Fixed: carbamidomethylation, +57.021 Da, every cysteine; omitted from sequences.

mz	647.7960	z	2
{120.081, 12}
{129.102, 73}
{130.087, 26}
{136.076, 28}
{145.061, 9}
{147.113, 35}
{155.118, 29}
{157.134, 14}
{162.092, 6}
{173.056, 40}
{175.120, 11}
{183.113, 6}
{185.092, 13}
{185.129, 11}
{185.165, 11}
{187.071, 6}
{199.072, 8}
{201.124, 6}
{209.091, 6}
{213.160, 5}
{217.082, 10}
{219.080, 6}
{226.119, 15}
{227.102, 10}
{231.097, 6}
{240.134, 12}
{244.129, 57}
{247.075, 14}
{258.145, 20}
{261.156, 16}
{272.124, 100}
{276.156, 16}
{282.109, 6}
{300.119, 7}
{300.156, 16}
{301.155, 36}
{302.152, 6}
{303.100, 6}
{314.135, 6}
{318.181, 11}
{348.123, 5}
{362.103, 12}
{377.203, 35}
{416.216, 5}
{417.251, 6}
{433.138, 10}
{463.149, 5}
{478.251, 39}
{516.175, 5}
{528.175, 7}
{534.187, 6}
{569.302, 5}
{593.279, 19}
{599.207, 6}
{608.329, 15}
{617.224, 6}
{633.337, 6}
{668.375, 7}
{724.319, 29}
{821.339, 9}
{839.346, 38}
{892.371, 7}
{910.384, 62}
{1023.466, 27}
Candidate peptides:
1. DGVIADMDTTEK [secure]
Calculated monoisotopic mass: 1293.5758 Da | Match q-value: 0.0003 | Protein match: Cell shape-determining protein MreB (mreB, Q73N07) | Residues: 72-83 | Taxon: Treponema denticola | Neutral mass: 1293.577 Da
Marked peaks: [(129.102, "y_1-H2O"), (130.087, "y_1-NH3"), (145.061, "a_2"), (147.113, "y_1"), (157.134, "internal IA-CO"), (173.056, "b_2"), (185.129, "internal IA"), (185.165, "internal VI-CO"), (187.071, "internal AD"), (199.072, "internal DT-H2O"), (213.160, "internal VI"), (217.082, "internal DT"), (219.080, "internal DM-CO"), (231.097, "internal TE"), (244.129, "a_3"), (247.075, "internal DM"), (258.145, "y_2-H2O"), (272.124, "b_3"), (276.156, "y_2"), (300.156, "internal IAD"), (348.123, "internal MDT"), (362.103, "internal DMD"), (377.203, "y_3"), (433.138, "internal ADMD"), (463.149, "internal DMDT"), (478.251, "y_4"), (593.279, "y_5"), (724.319, "y_6"), (821.339, "y_7-H2O"), (839.346, "y_7"), (892.371, "y_8-H2O"), (910.384, "y_8"), (1023.466, "y_9")]

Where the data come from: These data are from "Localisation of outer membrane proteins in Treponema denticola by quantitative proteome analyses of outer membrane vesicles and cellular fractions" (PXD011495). In terms of species, the sample is from Treponema denticola ATCC 35405. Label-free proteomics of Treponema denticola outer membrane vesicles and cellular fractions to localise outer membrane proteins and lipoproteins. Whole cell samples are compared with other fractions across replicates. Conditions of this sample: strain: ATCC 35405. The protease here was trypsin. Instrument: Q Exactive (fragmentation by HCD).